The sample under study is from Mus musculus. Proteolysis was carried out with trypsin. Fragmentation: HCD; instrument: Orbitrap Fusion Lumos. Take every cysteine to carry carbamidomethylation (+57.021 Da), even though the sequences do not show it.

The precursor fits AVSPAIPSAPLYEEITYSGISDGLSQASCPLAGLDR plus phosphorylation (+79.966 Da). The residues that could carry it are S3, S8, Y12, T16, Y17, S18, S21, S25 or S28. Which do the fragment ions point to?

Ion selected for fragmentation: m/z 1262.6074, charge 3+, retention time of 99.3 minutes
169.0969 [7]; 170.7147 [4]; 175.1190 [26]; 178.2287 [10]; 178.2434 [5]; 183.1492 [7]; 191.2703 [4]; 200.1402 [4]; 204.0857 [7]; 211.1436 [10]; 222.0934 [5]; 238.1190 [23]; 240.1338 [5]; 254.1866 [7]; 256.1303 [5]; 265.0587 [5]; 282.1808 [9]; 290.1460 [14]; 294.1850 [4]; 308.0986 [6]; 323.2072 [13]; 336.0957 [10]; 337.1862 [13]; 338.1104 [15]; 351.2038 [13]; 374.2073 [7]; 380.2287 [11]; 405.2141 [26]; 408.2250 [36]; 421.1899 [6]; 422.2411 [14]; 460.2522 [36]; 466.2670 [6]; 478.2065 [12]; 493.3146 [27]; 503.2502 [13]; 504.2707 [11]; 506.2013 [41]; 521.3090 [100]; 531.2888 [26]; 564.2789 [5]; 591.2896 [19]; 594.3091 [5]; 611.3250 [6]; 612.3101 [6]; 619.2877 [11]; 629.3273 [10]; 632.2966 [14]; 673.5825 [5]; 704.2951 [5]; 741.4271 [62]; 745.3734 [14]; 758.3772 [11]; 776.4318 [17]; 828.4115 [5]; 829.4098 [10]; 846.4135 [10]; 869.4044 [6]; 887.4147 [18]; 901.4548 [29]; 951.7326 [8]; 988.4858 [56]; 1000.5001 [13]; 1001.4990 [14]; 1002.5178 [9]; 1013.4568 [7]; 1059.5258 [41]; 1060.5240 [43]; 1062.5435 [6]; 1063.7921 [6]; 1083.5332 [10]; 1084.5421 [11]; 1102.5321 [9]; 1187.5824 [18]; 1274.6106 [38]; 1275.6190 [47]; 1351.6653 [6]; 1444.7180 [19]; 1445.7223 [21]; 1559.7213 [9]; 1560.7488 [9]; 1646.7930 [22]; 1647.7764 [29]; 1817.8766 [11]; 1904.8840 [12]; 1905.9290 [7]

AVS[Phospho]PAIPSAPLYEEITYSGISDGLSQASCPLAGLDR, modified at S3. Agreement with b(3) at 338.1104, b(5) at 506.2013 and b(6) at 619.2877 is found for S3 but not for S8. When tested against b(3) at 338.1104, b(5) at 506.2013 and b(6) at 619.2877, the placement at S3 holds and the placement at Y12 does not. b(3) at 338.1104, b(5) at 506.2013 and b(6) at 619.2877 can be explained by S3 but not by T16.

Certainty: almost certain, 99%
Fragment ions: 169.10 [internal-PA], 175.12 [y(1)], 183.15 [internal-IP-CO], 211.14 [internal-IP], 238.12 [internal-PSA-H2O], 240.13 [b(3)-H3PO4], 256.13 [internal-PSA], 265.06 [internal-S[Phospho]P], 282.18 [internal-PAI], 290.15 [y(2)], 336.10 [internal-S[Phospho]PA], 337.19 [b(4)-H3PO4], 338.11 [b(3)], 374.21 [internal-PLY], 408.23 [b(5)-H3PO4], 460.25 [y(4)], 466.27 [internal-PAIPS], 478.21 [a(5)], 503.25 [internal-PLYE], 506.20 [b(5)], 521.31 [b(6)-H3PO4], 531.29 [y(5)], 591.29 [a(6)], 619.29 [b(6)], 629.33 [internal-PSAPLY], 632.30 [internal-PLYEE], 741.43 [y(7)], 745.37 [internal-PLYEEI], 776.43 [b(9)-H3PO4], 901.45 [y(8)], 988.49 [y(9)], 1059.53 [y(10)], 1060.52 [y(10) 13C], 1084.54 [b(11)], 1187.58 [y(11)], 1274.61 [y(12)], 1275.62 [y(12) 13C], 1444.72 [y(14)], 1445.72 [y(14) 13C], 1646.79 [y(16)]